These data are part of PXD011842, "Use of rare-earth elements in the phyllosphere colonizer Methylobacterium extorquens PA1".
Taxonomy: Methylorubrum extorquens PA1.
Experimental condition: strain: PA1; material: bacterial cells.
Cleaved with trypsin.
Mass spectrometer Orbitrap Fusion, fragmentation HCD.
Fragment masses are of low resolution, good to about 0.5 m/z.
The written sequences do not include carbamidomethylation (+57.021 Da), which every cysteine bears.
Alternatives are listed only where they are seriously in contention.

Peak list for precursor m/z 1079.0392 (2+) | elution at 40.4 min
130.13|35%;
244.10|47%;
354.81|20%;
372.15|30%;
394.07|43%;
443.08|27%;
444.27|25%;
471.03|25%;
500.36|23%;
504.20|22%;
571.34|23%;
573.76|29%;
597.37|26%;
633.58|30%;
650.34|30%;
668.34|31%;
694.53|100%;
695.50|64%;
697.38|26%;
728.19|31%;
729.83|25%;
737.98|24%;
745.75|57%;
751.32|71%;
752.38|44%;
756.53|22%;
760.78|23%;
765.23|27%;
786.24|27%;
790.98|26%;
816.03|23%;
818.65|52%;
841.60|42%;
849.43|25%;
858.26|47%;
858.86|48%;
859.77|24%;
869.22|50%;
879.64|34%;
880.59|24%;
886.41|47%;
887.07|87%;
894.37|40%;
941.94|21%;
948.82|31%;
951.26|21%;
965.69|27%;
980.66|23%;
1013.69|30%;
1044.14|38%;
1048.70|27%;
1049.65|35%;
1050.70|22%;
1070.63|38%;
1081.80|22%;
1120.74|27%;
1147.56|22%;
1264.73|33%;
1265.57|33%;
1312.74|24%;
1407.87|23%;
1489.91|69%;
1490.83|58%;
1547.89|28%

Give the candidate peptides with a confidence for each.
{"AGEQGPAGPQGSAGLQGPPGAAGPK": "99%"}

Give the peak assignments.
- y2, 244.10
- y4, 372.15
- b5 or y5, 443.08
- y6, 500.36
- y7, 597.37
- b8-H2O, 650.34
- b8, 668.34
- y8, 694.53
- y17^2, 745.75
- y9, 751.32
- y9 M+1, 752.38
- b9 or y18-H2O^2, 765.23
- y20^2, 858.26
- y10, 879.64
- y10 M+1, 880.59
- y21^2, 886.41
- y12, 1049.65
- y12 M+1, 1050.70
- y13, 1120.74
- b14-H2O, 1147.56
- y15, 1264.73
- y15 M+1, 1265.57
- y17, 1489.91
- y17 M+1, 1490.83

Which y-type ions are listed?
y2, y4, y6, y7, y8, y9, y10, y12, y13, y15, y17, y20 and y21.

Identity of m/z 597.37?
At m/z 597.37 the ion is y7, which denotes the last 7 residues (PGAAGPK), charge 1+.

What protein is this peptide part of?
Collagen-like protein (TK0001_5335, A0A2N9AX65), residues 141 to 165; number of other genes with the same peptide: 1.